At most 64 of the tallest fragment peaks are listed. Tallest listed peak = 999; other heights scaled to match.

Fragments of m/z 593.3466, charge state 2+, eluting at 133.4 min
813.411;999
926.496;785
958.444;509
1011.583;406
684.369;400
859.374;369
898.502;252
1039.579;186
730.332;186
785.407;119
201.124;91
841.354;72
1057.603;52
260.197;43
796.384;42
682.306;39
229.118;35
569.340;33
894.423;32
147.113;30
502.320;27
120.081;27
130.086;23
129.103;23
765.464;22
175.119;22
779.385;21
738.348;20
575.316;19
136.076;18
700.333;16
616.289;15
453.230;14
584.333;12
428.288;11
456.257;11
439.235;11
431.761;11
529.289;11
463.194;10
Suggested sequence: LRDALDELLK
Estimated confidence: 99%
Formula: C52H92N14O17
Matched intensity: 68%
Source protein: DnaJ domain-containing protein (BN1205_073760, B9PKL4)
Location: 339-348
Ions assigned:
- 147.11: y1
- 260.20: y2
- 502.32: y4
- 456.26: b4
- 569.34: b5
- 684.37: b6
- 813.41: b7
- 926.50: b8
- 1039.58: b9
- 129.10: y1-18
- 130.09: y1-17
- 439.24: b4-17
- 796.38: b7-17
- 898.50: a8
- 1011.58: a9
- 201.12: internal LD-28
- 229.12: internal LD

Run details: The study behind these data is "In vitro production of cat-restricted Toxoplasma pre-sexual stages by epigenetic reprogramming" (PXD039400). The study's record names Homo sapiens and Toxoplasma gondii RH. Sample conditions: strain: RH AP2XII-1 mAID / AP2XI-2 mAID; material: infected human foreskin fibroblast cells; genotype: AP2XII-1 and AP2XI-2 conditional double knockdown (auxin-inducible degron); treatment: indole-3-acetic acid (AP2 depletion); time: 48 h; medium: DMEM with 10% fetal bovine serum. Cleaved with trypsin. Spectra from Q Exactive HF.